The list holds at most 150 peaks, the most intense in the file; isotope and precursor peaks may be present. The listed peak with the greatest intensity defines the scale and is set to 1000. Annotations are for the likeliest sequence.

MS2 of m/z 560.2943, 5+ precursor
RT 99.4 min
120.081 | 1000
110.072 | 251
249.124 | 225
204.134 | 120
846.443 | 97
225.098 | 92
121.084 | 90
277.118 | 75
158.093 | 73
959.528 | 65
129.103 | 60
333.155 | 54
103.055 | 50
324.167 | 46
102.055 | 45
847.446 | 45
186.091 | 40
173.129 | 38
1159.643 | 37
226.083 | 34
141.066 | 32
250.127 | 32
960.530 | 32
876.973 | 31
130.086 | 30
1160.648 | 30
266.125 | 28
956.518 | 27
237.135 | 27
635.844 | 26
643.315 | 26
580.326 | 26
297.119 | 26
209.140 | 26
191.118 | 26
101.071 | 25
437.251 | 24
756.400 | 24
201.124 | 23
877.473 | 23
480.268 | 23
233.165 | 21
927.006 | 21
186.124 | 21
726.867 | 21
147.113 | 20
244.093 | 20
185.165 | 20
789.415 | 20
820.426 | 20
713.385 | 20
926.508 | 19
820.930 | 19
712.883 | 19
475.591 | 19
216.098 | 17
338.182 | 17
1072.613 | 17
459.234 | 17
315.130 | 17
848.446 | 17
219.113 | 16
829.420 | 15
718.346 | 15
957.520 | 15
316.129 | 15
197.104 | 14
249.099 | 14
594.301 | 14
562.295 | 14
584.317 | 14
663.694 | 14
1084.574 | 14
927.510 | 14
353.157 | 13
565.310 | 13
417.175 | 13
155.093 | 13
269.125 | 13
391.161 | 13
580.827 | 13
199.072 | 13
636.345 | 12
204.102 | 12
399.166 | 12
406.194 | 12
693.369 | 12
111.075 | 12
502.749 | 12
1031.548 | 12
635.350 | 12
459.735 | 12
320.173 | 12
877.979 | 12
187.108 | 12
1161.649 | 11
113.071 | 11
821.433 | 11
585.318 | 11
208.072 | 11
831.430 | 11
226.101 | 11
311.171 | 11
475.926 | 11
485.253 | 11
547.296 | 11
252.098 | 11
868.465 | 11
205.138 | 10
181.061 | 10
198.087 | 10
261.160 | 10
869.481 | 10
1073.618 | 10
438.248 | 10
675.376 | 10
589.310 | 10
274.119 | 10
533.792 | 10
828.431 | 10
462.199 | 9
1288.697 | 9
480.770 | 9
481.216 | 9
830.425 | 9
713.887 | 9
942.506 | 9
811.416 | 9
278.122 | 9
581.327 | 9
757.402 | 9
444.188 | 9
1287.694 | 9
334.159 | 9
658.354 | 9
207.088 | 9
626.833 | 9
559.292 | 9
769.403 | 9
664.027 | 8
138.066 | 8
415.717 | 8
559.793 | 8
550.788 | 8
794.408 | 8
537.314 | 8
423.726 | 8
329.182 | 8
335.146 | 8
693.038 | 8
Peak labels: y1+ +K (147.113); y2+ +G (204.134); y4+ +SD (406.194); y5+ +R (562.295); y6+ +I (675.376); y7+ +N (789.415); y8+ +G (846.443); y8++ (423.726); y9+ +L (959.528); y9++ (480.268); y10+ +L (1072.613); y11+ +S (1159.643); y11++ (580.326); y12+ +Q (1287.694); y13++ +H (712.883); y13+++ (475.591); y15++ +SQ (820.426); y16++ +I (876.973); y17++ +V (926.508); y18+++ +H (663.694); b2+ +FE (277.118); b3+ +N (391.161); b4+ +A (462.199); y1-H2O+ (129.103); y1-NH3+ (130.086); y2-H2O+ (186.124); y2-NH3+ (187.108); y6-NH3+ (658.354); y8-H2O+ (828.431); y8-NH3+ (829.420); y9-NH3+ (942.506); y12-H2O++ (635.350); y12-NH3++ (635.844); y16-NH3++ (868.465); b4-H2O+ (444.188); a2+ (249.124); internal LS-CO (173.129); internal AF-CO (191.118); internal SH-CO (197.104); internal SQ-H2O (198.087); internal LS (201.124); internal SH-H2O (207.088); internal HV-CO (209.140); internal SQ (216.098); internal AF (219.113); internal SH (225.098); internal EN-H2O (226.083); internal FL-CO (233.165); internal HV (237.135); internal EN (244.093); internal FL (261.160); internal QH (266.125); internal ENA-H2O (297.119); internal ISQ-H2O (311.171); internal ENA (315.130); internal LSH-H2O (320.173); internal SHV (324.167); internal ISQ (329.182); internal NAF (333.155); internal SQH-H2O (335.146); internal LSH (338.182); internal SQH (353.157); internal LSHV (437.251); internal SQHQ (481.216); internal FLSH (485.253); imm(Q) (101.071); imm(E) (102.055); imm(H) (110.072); imm(F) (120.081); imm(H) isotope (111.075); imm(F) isotope (121.084); y2+ isotope (205.138); internal SH isotope (226.101); a2+ isotope (250.127); b2+ isotope (278.122); internal NAF isotope (334.159); y13+++ isotope (475.926); y9++ isotope (480.770); y11++ isotope (580.827); y11++ 2nd isotope (581.327); y12-NH3++ isotope (636.345); y18+++ isotope (664.027); y13++ isotope (713.385); y13++ 2nd isotope (713.887); y15++ isotope (820.930); y15++ 2nd isotope (821.433); y8-NH3+ isotope (830.425); y8+ isotope (847.446); y8+ 2nd isotope (848.446); y16++ isotope (877.473); y16++ 2nd isotope (877.979); y17++ isotope (927.006); y17++ 2nd isotope (927.510); y9+ isotope (960.530); y10+ isotope (1073.618); y11+ isotope (1160.648); y11+ 2nd isotope (1161.649); y12+ isotope (1288.697)
Possible sequences:
1) FENAFLSHVISQHQSLLGNIRSDGK (99%)
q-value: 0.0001; Protein match: ATP synthase F(1) complex subunit alpha, mitochondrial (Atp5f1a, Q03265); Protein's organism: Mus musculus; Residues the ladder does not order: F1-E2, F5-S7, S11-Q12, S22-D23

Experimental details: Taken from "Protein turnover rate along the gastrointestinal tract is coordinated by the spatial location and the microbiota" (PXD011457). Material from Mus musculus was analysed. Protease: trypsin. Precursor fragmentation: HCD.